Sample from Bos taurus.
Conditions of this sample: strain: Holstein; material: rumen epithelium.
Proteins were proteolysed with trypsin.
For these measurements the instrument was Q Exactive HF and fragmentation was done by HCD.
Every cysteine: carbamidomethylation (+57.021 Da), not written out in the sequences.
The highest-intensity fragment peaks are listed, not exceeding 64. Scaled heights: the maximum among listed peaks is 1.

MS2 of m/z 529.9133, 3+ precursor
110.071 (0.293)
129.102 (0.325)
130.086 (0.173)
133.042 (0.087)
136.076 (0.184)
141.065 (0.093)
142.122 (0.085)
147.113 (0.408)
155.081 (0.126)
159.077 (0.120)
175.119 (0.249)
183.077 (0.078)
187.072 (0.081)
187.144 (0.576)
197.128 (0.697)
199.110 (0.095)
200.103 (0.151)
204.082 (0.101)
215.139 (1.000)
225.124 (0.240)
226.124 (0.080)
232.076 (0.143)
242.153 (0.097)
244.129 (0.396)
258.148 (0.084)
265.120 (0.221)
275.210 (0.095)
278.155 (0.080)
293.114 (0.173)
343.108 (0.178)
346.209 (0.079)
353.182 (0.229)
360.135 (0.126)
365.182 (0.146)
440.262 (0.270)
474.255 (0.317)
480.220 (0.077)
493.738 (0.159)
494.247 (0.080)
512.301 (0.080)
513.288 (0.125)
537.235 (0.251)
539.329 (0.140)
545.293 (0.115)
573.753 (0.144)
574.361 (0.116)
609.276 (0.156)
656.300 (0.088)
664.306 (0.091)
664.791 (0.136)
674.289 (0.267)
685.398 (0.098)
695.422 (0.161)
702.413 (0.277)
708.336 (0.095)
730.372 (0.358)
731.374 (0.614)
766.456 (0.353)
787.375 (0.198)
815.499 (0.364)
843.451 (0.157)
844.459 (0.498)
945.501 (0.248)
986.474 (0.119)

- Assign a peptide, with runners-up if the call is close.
  - ELQACAQLHGN(+0.98)SMK - 0.98

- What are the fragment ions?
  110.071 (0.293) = imm H
129.102 (0.325) = y(1)-H2O+
130.086 (0.173) = y(1)-NH3+
133.042 (0.087) = imm C(cam)
136.076 (0.184) = unassigned
141.065 (0.093) = unassigned
142.122 (0.085) = unassigned
147.113 (0.408) = y(1)+
155.081 (0.126) = unassigned
159.077 (0.120) = unassigned
175.119 (0.249) = unassigned
183.077 (0.078) = unassigned
187.072 (0.081) = unassigned
187.144 (0.576) = unassigned
197.128 (0.697) = unassigned
199.110 (0.095) = unassigned
200.103 (0.151) = unassigned
204.082 (0.101) = unassigned
215.139 (1.000) = a(2)+
225.124 (0.240) = b(2)-H2O+
226.124 (0.080) = unassigned
232.076 (0.143) = unassigned
242.153 (0.097) = unassigned
244.129 (0.396) = unassigned
258.148 (0.084) = unassigned
265.120 (0.221) = unassigned
275.210 (0.095) = unassigned
278.155 (0.080) = y(2)+
293.114 (0.173) = unassigned
343.108 (0.178) = unassigned
346.209 (0.079) = unassigned
353.182 (0.229) = b(3)-H2O+
360.135 (0.126) = QAC internal
365.182 (0.146) = y(3)+
440.262 (0.270) = unassigned
474.255 (0.317) = unassigned
480.220 (0.077) = y(4)+
493.738 (0.159) = y(9)++
494.247 (0.080) = unassigned
512.301 (0.080) = unassigned
513.288 (0.125) = unassigned
537.235 (0.251) = y(5)+
539.329 (0.140) = unassigned
545.293 (0.115) = unassigned
573.753 (0.144) = y(10)++
574.361 (0.116) = unassigned
609.276 (0.156) = y(11)++
656.300 (0.088) = unassigned
664.306 (0.091) = y(12)-H2O++
664.791 (0.136) = y(12)-NH3++
674.289 (0.267) = y(6)+
685.398 (0.098) = unassigned
695.422 (0.161) = unassigned
702.413 (0.277) = unassigned
708.336 (0.095) = unassigned
730.372 (0.358) = unassigned
731.374 (0.614) = unassigned
766.456 (0.353) = unassigned
787.375 (0.198) = y(7)+
815.499 (0.364) = unassigned
843.451 (0.157) = unassigned
844.459 (0.498) = unassigned
945.501 (0.248) = unassigned
986.474 (0.119) = y(9)+

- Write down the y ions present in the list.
  y1, y2, y3, y4, y5, y6, y7, y9, y10 and y11.

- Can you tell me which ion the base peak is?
  m/z 215.139 represents a(2)+, namely the first 2 residues (EL), charge 1+, minus CO.